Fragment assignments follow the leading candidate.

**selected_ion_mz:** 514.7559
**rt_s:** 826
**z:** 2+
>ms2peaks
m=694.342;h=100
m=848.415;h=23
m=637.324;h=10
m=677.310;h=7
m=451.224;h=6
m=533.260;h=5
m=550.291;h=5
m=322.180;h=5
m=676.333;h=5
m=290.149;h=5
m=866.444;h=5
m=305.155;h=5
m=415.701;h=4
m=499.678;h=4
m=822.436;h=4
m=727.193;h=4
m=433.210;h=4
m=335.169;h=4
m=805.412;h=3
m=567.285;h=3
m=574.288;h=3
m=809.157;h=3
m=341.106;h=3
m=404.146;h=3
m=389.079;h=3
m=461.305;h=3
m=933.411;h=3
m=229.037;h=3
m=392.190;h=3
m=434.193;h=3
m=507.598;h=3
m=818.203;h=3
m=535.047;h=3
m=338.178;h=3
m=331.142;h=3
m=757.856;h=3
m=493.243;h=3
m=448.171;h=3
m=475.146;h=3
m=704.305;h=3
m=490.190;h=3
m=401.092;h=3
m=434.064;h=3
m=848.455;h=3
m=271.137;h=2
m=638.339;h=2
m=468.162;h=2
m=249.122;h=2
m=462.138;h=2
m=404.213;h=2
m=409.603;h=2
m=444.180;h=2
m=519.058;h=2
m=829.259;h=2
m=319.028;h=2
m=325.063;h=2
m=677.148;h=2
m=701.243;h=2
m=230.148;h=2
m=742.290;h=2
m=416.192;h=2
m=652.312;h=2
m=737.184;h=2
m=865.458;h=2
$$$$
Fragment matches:
305.16: y2-17
322.18: y2
335.17: b2
392.19: b3
433.21: y3-18
434.19: y3-17
451.22: y3
533.26: y4-17
550.29: y4
637.32: y5
676.33: y6-18
677.31: y6-17
694.34: y6
848.42: y7-17
865.46: y7
ID: YK[Carbamyl]GSVEFR 45%; [Carbamyl]-YKGSVEFR 40%
The peaks do not settle the modification site.

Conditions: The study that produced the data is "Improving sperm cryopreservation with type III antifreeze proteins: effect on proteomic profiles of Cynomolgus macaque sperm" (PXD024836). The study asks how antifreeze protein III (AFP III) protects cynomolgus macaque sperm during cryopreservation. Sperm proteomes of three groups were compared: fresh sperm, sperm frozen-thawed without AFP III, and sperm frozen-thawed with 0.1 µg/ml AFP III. Cleavage enzyme: trypsin. Data acquired on timsTOF Pro.